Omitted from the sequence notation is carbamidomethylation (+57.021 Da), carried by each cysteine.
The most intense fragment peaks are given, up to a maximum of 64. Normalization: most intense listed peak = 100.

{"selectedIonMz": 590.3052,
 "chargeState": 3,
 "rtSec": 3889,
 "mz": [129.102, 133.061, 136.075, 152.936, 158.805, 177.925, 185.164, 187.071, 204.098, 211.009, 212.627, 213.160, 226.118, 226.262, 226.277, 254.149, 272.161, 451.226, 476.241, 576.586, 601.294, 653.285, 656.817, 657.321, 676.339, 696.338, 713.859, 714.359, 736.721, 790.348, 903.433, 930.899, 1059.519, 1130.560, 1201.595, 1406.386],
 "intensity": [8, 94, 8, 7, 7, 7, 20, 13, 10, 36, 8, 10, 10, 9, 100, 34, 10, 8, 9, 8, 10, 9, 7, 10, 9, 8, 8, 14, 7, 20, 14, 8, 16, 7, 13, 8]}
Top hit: GTLAPQAAGVIHSDFER (high, 99%)
Modified residues: none
Chemical formula: C77H121N23O25
Calculated mass: 1767.8904 Da
Share of listed intensity explained: 33%
Protein: Obg-like ATPase 1 (CHLRE_02g083600v5, A8I882)
Taxon: Chlamydomonas reinhardtii
Measured neutral mass: 1767.894 Da
Peak assignments: {"b3-H2O": 254.15, "y6": 790.35, "y9": 1059.52, "y7": 903.43, "y13²⁺ 13C": 714.36, "y11": 1201.60, "y11²⁺": 601.29, "y3²⁺": 226.12, "y12-NH3²⁺ 13C": 657.32, "b3": 272.16, "y5": 653.29, "y13²⁺": 713.86, "y3": 451.23, "y10": 1130.56, "y12-NH3²⁺": 656.82}

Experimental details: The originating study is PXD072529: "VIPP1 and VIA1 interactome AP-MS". Organisms in this study: Synechocystis sp. PCC 6803 and Chlamydomonas reinhardtii. The proteins were cleaved with trypsin. Method used for fragmentation: HCD.